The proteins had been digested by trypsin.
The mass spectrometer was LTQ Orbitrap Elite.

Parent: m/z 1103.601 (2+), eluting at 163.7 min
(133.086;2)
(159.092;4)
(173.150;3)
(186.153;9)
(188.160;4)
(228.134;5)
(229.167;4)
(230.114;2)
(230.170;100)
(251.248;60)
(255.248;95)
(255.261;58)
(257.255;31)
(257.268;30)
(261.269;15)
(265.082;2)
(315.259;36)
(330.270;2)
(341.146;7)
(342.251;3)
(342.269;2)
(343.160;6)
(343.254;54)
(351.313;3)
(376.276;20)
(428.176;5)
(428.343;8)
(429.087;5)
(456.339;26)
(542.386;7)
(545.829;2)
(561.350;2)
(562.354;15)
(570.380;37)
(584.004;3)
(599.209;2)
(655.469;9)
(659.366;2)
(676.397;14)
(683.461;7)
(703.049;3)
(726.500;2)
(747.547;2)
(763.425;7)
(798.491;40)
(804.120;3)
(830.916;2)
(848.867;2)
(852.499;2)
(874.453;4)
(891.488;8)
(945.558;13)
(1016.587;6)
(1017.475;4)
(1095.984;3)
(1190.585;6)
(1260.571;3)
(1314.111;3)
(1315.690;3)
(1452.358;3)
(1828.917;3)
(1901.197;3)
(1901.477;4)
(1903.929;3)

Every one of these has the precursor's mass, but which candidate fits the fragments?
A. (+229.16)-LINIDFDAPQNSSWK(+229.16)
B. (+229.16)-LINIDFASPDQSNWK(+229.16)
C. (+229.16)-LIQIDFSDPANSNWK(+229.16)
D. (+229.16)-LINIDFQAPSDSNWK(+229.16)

B

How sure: 0.99
Assignments:
- 230.17: cleaved tag
- 343.25: b1
- 798.49: b5
- 570.38: b3
- 315.26: a1
- 456.34: b2
- 376.28: y1
- 562.35: y2
- 676.40: y3
- 945.56: b6
- 655.47: a4
- 428.34: a2
- 891.49: y5
- 763.43: y4
- 542.39: a3
- 683.46: b4
- 341.15: int(PDQ)
- 1190.59: y8
- 1016.59: b7
- 343.16: int(NID)
- 428.18: int(SPDQ)
- 874.45: y5-NH3
- 159.09: imm. W
- 659.37: y3-NH3